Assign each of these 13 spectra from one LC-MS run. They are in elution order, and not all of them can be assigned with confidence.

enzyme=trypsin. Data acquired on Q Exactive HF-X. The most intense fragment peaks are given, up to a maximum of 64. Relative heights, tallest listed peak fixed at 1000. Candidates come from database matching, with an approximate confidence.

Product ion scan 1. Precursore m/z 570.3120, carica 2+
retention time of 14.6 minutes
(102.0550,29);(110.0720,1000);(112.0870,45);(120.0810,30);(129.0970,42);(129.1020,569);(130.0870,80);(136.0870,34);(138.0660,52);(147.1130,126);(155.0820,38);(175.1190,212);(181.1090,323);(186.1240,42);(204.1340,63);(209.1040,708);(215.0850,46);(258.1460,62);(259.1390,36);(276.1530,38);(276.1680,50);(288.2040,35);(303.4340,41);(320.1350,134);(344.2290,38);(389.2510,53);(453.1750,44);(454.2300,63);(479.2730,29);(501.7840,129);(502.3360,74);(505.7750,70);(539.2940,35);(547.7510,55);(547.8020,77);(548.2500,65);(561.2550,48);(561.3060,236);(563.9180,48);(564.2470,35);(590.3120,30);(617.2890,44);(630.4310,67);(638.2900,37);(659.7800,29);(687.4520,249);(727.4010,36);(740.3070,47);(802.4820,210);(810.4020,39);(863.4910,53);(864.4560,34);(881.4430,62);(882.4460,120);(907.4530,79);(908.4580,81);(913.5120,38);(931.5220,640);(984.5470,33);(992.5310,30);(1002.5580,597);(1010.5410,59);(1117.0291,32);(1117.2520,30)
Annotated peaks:
102.0550  E immonium
110.0720  H immonium
112.0870  R-NH3 immonium
175.1190  y1
181.1090  a2
209.1040  b2
259.1390  y2-NH3
276.1680  y2
320.1350  b3-H2O
344.2290  y5^2
389.2510  y3
453.1750  b4
501.7840  y8^2
502.3360  y4
561.3060  p-H2O^2
638.2900  b5
687.4520  y5
802.4820  y6
864.4560  b7
913.5120  y7-H2O
931.5220  y7
984.5470  y8-H2O
1002.5580  y8
Hits:
1. HAEDK[Carbamidomethyl]LITR, 75%
Precursor neutral mass: 1138.609 Da

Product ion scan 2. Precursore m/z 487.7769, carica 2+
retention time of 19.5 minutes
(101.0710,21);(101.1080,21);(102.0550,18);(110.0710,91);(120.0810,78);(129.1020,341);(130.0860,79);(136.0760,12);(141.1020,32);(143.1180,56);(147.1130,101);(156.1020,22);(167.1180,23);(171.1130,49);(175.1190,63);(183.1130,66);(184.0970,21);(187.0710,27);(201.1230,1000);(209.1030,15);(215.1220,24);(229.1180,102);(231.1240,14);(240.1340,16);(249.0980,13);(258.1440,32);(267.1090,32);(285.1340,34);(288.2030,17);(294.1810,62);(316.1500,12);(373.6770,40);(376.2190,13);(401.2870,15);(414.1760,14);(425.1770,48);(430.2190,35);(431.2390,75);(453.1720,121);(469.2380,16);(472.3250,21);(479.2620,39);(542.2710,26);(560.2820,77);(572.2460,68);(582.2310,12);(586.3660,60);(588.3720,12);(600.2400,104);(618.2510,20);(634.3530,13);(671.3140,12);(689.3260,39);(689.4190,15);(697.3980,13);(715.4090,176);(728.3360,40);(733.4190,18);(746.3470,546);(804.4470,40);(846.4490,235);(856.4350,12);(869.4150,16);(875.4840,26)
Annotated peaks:
101.1080  a1
102.0550  E immonium
175.1190  y1
288.2030  y2
401.2870  y3
472.3250  y4
479.2620  p-NH3^2
586.3660  y5
697.3980  y6-H2O
715.4090  y6
846.4490  y7
Hits:
1. KMENALIR, 90%
Mods: none; Calculated monoisotopic mass: 973.5379 Da; Precursor neutral mass: 973.539 Da; Order not shown by the fragments: none

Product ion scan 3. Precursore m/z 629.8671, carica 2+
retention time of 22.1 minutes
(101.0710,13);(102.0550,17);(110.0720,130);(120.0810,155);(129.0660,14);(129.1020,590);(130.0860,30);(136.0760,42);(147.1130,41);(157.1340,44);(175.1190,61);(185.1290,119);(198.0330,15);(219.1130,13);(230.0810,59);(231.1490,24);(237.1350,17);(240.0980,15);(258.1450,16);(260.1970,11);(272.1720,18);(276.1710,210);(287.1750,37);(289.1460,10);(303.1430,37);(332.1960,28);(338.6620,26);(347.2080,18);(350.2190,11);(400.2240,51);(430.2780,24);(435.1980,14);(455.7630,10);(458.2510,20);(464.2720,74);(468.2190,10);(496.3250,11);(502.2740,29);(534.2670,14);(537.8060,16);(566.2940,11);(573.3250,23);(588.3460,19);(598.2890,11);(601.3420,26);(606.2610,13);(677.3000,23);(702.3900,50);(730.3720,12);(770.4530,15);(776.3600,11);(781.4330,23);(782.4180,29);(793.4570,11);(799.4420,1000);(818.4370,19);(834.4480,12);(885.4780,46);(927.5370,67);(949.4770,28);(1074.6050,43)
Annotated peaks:
101.0710  Q immonium
120.0810  F immonium
157.1340  a2
175.1190  y1
185.1290  b2
219.1130  int. AF
276.1710  int. FK
332.1960  b3
347.2080  int. AFK
400.2240  y7^2
455.7630  y8-NH3^2
464.2720  y8^2
502.2740  y4
537.8060  y9^2
573.3250  y10^2
601.3420  y5
702.3900  y6
781.4330  y7-H2O
782.4180  y7-NH3
799.4420  y7
927.5370  y8
1074.6050  y9
Hits:
1. IAFKPTVAQQR, 99%
Mods: none; Calculated monoisotopic mass: 1257.7194 Da; Precursor neutral mass: 1257.720 Da; Specificity: one end was not made by the enzyme; Order not shown by the fragments: A8-Q10

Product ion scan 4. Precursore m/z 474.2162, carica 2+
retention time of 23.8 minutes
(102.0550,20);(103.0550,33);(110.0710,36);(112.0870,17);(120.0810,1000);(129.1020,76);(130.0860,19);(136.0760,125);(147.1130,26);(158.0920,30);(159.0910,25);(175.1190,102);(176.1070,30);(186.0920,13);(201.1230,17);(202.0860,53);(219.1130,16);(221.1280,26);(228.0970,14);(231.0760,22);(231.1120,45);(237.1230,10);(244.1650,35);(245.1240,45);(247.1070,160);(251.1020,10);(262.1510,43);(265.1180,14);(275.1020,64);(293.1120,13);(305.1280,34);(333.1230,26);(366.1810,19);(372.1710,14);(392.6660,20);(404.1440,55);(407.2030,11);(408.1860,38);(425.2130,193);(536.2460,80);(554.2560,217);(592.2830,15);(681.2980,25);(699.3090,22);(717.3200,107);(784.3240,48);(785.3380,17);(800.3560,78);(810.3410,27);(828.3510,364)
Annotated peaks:
102.0550  E immonium
112.0870  R-NH3 immonium
120.0810  F immonium
136.0760  Y immonium
158.0920  y1-NH3
175.1190  y1
219.1130  int. T[Dehydrated]Y-CO
231.1120  b2
245.1240  y2-NH3
247.1070  int. T[Dehydrated]Y
251.1020  int. YS
262.1510  y2
265.1180  int. YE-CO
275.1020  int. YE-H2O
293.1120  int. YE
366.1810  a3
407.2030  y3-H2O
408.1860  y3-NH3
425.2130  y3
536.2460  y4-H2O
554.2560  y4
699.3090  y5-H2O
717.3200  y5
800.3560  y6
Hits:
1. FT[Dehydrated]YEYSR, 90%
Mods: dehydration on T2; Calculated monoisotopic mass: 946.4185 Da; Precursor neutral mass: 946.418 Da; Order not shown by the fragments: none

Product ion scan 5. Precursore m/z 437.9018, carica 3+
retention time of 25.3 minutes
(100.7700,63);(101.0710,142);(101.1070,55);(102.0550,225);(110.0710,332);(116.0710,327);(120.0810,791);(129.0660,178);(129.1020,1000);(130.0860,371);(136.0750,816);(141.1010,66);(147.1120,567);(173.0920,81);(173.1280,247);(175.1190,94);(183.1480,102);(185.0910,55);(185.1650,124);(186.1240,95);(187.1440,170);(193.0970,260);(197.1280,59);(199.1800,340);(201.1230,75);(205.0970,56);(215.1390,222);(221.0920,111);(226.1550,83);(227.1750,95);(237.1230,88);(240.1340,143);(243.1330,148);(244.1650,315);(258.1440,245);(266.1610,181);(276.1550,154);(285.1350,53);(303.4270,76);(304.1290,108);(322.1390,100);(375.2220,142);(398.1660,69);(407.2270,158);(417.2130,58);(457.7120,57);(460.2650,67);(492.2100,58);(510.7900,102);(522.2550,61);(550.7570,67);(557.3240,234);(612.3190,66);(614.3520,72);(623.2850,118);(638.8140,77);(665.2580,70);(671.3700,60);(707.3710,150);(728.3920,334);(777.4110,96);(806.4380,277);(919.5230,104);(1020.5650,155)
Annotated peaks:
101.0710  a2
101.1070  K immonium
129.0660  b2
129.1020  y1-H2O
130.0860  y1-NH3
136.0750  Y immonium
147.1120  y1
226.1550  y2-H2O
244.1650  y2
304.1290  int. GYT-H2O
322.1390  int. GYT
407.2270  y3
460.2650  y7^2
510.7900  y8^2
522.2550  y4
612.3190  y10-NH3^2
707.3710  y5
806.4380  y6
919.5230  y7
1020.5650  y8
Hits:
1. AGYTLVK[Carbamidomethyl]DYPK, 75%
Precursor neutral mass: 1310.684 Da

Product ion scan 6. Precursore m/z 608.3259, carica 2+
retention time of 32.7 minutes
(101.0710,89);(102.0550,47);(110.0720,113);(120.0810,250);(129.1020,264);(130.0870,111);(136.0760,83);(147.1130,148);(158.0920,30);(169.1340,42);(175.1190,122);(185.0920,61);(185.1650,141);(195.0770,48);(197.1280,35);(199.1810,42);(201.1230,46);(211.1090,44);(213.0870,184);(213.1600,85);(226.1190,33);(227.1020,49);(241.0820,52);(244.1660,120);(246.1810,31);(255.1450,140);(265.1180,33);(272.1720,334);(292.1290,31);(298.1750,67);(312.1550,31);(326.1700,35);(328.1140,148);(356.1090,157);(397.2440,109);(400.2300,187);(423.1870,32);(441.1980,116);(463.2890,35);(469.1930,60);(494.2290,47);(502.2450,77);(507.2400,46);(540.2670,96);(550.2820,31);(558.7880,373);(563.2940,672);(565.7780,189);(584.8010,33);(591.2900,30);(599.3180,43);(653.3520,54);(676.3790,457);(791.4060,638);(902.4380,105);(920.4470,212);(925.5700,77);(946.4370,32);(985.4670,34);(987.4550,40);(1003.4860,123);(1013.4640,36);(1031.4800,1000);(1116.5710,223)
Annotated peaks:
101.0710  Q immonium
102.0550  E immonium
136.0760  Y immonium
158.0920  y1-NH3
169.1340  int. LT[Dehydrated]-CO
175.1190  y1
185.0920  int. T[Dehydrated]E-CO
185.1650  a2
195.0770  int. T[Dehydrated]E-H2O
197.1280  int. LT[Dehydrated]
213.0870  int. T[Dehydrated]E
213.1600  b2
226.1190  int. QP
255.1450  y2-NH3
272.1720  y2
292.1290  int. YQ
326.1700  int. LT[Dehydrated]E
328.1140  int. T[Dehydrated]ED
400.2300  y3
441.1980  int. LT[Dehydrated]ED
502.2450  y8^2
540.2670  b5
558.7880  y9^2
563.2940  y4
599.3180  p-H2O^2
653.3520  b6
676.3790  y5
791.4060  y6
902.4380  y7-H2O
920.4470  y7
985.4670  y8-H2O
1003.4860  y8
1116.5710  y9
Hits:
1. VLT[Dehydrated]EDIYQPR, 90%
Mods: dehydration on T3; Calculated monoisotopic mass: 1214.6295 Da; Precursor neutral mass: 1214.637 Da; Order not shown by the fragments: none

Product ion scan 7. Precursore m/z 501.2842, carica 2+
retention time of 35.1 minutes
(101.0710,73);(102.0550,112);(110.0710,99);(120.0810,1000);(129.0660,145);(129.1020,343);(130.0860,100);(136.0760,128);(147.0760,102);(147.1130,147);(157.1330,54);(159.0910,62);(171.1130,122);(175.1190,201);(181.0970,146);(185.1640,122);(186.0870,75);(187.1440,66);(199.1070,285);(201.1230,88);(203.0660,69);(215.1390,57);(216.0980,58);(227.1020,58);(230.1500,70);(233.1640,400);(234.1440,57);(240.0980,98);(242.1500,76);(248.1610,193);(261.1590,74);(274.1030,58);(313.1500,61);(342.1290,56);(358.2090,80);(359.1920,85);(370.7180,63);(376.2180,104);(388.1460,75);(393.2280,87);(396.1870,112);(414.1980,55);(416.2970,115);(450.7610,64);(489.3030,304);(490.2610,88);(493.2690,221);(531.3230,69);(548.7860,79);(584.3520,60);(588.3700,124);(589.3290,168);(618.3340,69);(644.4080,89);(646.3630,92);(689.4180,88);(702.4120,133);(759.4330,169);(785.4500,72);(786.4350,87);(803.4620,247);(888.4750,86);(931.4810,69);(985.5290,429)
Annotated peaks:
101.0710  Q immonium
129.1020  y1-H2O
130.0860  y1-NH3
147.1130  y1
171.1130  a2
181.0970  b2-H2O
199.1070  b2
230.1500  y2-H2O
248.1610  y2
313.1500  b3
358.2090  y3-H2O
359.1920  y3-NH3
376.2180  y3
393.2280  y7-H2O^2
396.1870  b4-H2O
414.1980  b4
489.3030  y4
588.3700  y5
689.4180  y6
785.4500  y7-H2O
786.4350  y7-NH3
803.4620  y7
Hits:
1. [Formyl]-VANTVIQTK, 85%
Mods: formylation on the N-terminus; Calculated monoisotopic mass: 1000.5553 Da; Precursor neutral mass: 1000.554 Da; Order not shown by the fragments: V1-A2

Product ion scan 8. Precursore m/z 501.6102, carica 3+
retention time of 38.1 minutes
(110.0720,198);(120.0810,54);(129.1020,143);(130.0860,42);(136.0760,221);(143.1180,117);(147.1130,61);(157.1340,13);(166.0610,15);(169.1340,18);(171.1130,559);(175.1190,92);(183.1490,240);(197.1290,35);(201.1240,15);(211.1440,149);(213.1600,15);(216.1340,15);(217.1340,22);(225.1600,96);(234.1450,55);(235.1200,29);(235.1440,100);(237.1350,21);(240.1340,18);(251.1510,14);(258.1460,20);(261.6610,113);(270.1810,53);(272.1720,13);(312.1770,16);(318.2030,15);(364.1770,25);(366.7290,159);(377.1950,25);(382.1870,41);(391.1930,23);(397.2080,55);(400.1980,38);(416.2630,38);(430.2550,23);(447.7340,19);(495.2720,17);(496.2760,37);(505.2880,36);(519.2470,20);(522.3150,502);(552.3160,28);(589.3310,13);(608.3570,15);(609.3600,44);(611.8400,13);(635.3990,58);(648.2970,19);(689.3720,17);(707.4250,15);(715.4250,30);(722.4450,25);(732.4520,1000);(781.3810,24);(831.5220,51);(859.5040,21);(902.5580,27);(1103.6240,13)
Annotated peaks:
110.0720  H immonium
120.0810  F immonium
129.1020  y1-H2O
130.0860  y1-NH3
136.0760  Y immonium
147.1130  y1
216.1340  y2-H2O
234.1450  y2
235.1440  a2
382.1870  b3-H2O
391.1930  b6^2
397.2080  y3
400.1980  b3
430.2550  y7^2
447.7340  b7^2
495.2720  b8-H2O^2
496.2760  y4
519.2470  int. HPFH
552.3160  y9^2
608.3570  int. PFHLL
609.3600  y5
611.8400  y10-H2O^2
707.4250  int. PFHLLV
722.4450  y6
781.3810  b6
859.5040  y7
1103.6240  y9
Hits:
1. YVHPFHLLVYSK, 99%
Mods: none; Calculated monoisotopic mass: 1501.8082 Da; Precursor neutral mass: 1501.809 Da; Specificity: one end was not made by the enzyme; Order not shown by the fragments: Y1-H3, P4-F5

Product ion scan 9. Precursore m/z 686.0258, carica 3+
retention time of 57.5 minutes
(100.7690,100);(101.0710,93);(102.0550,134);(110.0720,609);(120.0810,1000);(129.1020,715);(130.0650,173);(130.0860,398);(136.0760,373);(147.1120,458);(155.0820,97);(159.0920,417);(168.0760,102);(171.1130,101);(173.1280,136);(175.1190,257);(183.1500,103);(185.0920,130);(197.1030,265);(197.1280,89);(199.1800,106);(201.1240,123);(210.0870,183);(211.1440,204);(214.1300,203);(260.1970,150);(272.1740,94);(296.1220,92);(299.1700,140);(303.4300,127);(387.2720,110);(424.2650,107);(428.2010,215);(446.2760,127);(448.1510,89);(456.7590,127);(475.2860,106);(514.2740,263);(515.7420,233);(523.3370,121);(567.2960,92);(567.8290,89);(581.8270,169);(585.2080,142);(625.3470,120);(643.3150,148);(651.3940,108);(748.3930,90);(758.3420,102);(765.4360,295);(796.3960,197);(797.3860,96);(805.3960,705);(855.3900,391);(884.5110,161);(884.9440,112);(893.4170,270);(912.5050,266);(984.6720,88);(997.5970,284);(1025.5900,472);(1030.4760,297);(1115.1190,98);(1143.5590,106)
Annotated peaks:
101.0710  Q immonium
110.0720  H immonium
120.0810  F immonium
129.1020  y1-H2O
130.0860  y1-NH3
147.1120  y1
159.0920  W immonium
183.1500  int. PL-CO
197.1030  b2-NH3
211.1440  int. PL
214.1300  b2
260.1970  y2
424.2650  b4
446.2760  y3
448.1510  int. SMND
456.7590  b8^2
515.7420  y8^2
523.3370  b5
581.8270  b10^2
625.3470  b11^2
651.3940  b6
765.4360  b7
796.3960  b14-H2O^2
805.3960  b14^2
884.5110  a8
893.4170  y7
912.5050  b8
997.5970  a9
1025.5900  b9
1030.4760  y8
1143.5590  y9
Hits:
1. GRPLVQNFLHSMNDWLK at M+1, 99%
Mods: none; Calculated monoisotopic mass: 2054.0520 Da; Precursor neutral mass: 2055.056 Da (M+1 peak); Order not shown by the fragments: G1-R2, P3-L4, M12-D14

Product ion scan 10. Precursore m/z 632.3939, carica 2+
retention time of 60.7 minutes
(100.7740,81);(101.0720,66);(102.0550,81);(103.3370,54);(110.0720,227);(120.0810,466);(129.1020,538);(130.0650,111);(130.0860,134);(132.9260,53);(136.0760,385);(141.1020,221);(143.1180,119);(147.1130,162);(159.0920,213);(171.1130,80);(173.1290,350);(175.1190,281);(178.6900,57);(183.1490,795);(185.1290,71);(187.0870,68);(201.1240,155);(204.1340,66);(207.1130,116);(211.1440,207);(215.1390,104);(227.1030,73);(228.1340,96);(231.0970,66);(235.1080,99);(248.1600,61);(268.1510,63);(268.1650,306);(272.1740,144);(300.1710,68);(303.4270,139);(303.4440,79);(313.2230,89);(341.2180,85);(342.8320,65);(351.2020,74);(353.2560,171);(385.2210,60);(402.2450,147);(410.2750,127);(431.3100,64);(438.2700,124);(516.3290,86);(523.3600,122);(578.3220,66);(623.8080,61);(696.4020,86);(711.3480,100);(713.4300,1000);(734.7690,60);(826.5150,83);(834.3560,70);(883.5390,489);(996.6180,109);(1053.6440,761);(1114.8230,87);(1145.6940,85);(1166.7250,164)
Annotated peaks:
143.1180  int. IG-CO
171.1130  int. IG
175.1190  y1
183.1490  a2
211.1440  b2
215.1390  int. TI
228.1340  int. IN
268.1650  b3
341.2180  int. INL
385.2210  y3-NH3
402.2450  y3
410.2750  a5
438.2700  b5
696.4020  y6-NH3
713.4300  y6
826.5150  y7
883.5390  y8
996.6180  y9
1053.6440  y10
1166.7250  y11
Hits:
1. PIGLGIPTINLR, 99%
Mods: none; Calculated monoisotopic mass: 1262.7711 Da; Precursor neutral mass: 1262.773 Da; Order not shown by the fragments: P7-I9, N10-L11

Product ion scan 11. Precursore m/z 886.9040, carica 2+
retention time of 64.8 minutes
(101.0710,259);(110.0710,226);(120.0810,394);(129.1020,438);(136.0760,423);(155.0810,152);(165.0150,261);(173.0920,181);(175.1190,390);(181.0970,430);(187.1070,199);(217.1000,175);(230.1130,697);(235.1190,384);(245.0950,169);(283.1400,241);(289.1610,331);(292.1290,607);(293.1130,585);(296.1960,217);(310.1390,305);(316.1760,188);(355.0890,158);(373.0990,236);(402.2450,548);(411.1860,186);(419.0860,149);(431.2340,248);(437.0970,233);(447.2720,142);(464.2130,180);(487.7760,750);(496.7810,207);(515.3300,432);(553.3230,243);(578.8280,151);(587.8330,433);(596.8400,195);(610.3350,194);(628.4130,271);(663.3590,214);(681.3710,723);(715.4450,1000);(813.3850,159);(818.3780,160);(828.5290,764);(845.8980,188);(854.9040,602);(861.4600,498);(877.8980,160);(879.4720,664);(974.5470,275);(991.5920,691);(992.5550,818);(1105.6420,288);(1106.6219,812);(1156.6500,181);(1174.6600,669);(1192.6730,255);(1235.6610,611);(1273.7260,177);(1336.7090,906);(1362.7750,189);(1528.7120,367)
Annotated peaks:
136.0760  Y immonium
175.1190  y1
181.0970  b2-CH4SO
217.1000  a2
245.0950  b2
289.1610  y2
402.2450  y3
515.3300  y4
628.4130  y5
715.4450  y6
813.3850  y13^2
828.5290  y7
854.9040  p-CH4SO^2
877.8980  p-H2O^2
991.5920  y8
1106.6219  y9
1235.6610  y10
1528.7120  y12
Hits:
1. M[Oxidation]PC[Cysteinyl]AEDYLSLILNR, 90%
Mods: oxidation on M1 and cysteinylation on C3; Calculated monoisotopic mass: 1771.7943 Da; Precursor neutral mass: 1771.793 Da; Order not shown by the fragments: C3-A4

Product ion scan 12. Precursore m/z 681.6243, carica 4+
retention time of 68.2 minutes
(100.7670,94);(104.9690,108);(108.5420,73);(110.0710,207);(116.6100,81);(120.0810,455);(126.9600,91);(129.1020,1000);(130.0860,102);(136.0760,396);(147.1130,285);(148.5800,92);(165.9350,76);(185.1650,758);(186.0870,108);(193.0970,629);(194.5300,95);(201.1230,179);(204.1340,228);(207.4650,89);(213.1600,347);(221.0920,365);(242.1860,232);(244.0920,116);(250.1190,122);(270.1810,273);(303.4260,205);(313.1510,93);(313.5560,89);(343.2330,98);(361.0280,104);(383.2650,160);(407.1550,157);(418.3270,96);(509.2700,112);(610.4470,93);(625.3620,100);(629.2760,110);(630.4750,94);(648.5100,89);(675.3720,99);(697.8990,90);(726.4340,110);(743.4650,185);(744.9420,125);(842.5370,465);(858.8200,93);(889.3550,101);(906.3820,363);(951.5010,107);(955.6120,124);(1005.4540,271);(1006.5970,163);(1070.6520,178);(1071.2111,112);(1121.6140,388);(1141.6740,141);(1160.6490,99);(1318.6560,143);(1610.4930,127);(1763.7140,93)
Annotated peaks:
120.0810  F immonium
129.1020  y1-H2O
130.0860  y1-NH3
136.0760  Y immonium
147.1130  y1
185.1650  a2
213.1600  b2
242.1860  a3
270.1810  b3
313.1510  int. PNT
383.2650  b4
629.2760  y4
744.9420  b14-H2O^2
889.3550  y6-NH3
906.3820  y6
1005.4540  y7
1318.6560  y10
Hits:
1. IVGLIQDLKPNTITVLVNYLC[Cysteinyl]FK, 40%
Precursor neutral mass: 2722.468 Da

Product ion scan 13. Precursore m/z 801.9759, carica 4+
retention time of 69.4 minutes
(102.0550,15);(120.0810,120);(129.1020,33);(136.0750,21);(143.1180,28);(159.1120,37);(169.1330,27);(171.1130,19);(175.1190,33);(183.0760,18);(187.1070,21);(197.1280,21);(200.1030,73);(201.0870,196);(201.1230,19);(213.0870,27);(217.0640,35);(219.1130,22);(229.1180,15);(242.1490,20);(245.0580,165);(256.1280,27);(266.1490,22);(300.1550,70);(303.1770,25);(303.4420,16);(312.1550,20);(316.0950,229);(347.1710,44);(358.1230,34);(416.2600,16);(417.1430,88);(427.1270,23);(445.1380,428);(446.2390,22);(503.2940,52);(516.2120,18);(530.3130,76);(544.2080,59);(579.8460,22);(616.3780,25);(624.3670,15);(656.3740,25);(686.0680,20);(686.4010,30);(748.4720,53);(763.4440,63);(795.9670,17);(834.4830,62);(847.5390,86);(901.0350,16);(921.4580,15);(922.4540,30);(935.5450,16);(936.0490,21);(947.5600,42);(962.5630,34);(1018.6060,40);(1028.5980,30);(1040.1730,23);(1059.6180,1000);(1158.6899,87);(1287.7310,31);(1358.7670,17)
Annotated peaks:
120.0810  F immonium
175.1190  y1
242.1490  b2
303.1770  y3
416.2600  y4
503.2940  y5
616.3780  y6
763.4440  y7
795.9670  b14^2
834.4830  y8
901.0350  b16^2
935.5450  b17-H2O^2
936.0490  b17-NH3^2
947.5600  y9
1018.6060  y10
1028.5980  b19-H2O^2
Hits:
1. QLALK[Carbamidomethyl]NPNKNVILSPLSVSIALAFLSLGAR, 20%
2. QLALKNPNK[Carbamidomethyl]NVILSPLSVSIALAFLSLGAR, 15%
These differ only in where the modification sits.
Precursor neutral mass: 3203.874 Da